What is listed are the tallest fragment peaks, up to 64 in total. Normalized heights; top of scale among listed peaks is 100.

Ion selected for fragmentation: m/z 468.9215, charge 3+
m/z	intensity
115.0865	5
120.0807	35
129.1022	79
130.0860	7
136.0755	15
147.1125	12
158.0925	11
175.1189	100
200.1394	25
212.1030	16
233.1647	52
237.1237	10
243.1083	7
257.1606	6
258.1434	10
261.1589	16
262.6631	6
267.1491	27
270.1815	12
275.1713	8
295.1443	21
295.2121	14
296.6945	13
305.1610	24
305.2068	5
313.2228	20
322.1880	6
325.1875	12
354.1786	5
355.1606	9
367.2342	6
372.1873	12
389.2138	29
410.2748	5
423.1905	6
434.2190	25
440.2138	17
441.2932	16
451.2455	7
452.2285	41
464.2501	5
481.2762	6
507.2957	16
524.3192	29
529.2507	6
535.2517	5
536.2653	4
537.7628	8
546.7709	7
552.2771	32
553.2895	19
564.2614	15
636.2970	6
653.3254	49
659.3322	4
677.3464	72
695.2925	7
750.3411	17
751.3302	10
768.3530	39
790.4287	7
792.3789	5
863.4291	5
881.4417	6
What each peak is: 147.11: y1 +K | 275.17: y2 +Q | 389.21: y3 +N | 552.28: y4 +Y | 653.33: y5 +T | 768.35: y6 +D | 881.44: y7 +L | 546.77: y9²⁺ +PN | 200.14: b2 +AK | 313.22: b3 +L | 410.27: b4 +P | 524.32: b5 +N | 262.66: b5²⁺ | 129.10: y1-H2O | 130.09: y1-NH3 | 257.16: y2-H2O | 258.14: y2-NH3 | 372.19: y3-NH3 | 535.25: y4-NH3 | 636.30: y5-NH3 | 750.34: y6-H2O | 751.33: y6-NH3 | 863.43: y7-H2O | 537.76: y9-H2O²⁺ | 295.21: b3-H2O | 507.30: b5-NH3 | 325.19: LPN internal | 440.21: PNLD internal | 136.08: Imm-Y
Best hit: AKLPNLDTYNQK
Posterior probability: 0.99
Modifications: none; Calculated mass: 1403.7409 Da; Precursor error: +1.3 ppm; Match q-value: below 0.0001; Source protein: DegT/DnrJ/EryC1/StrS aminotransferase (Celly_1620, F0RAA0); Protein positions: 242-253; Organism: Cellulophaga lytica; Observed mass: 1403.743 Da; Order not fixed by the main ion series: A1-K2

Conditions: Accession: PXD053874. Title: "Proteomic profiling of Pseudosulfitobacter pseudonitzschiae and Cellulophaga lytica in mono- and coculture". Species listed for the study: Cellulophaga lytica and Pseudosulfitobacter pseudonitzschiae. Recorded for this sample: material: cells from agar colonies; medium: RMAR agar (1.2% agar). Proteins were proteolysed with trypsin. Mass spectrometer Orbitrap Exploris 480, fragmentation HCD.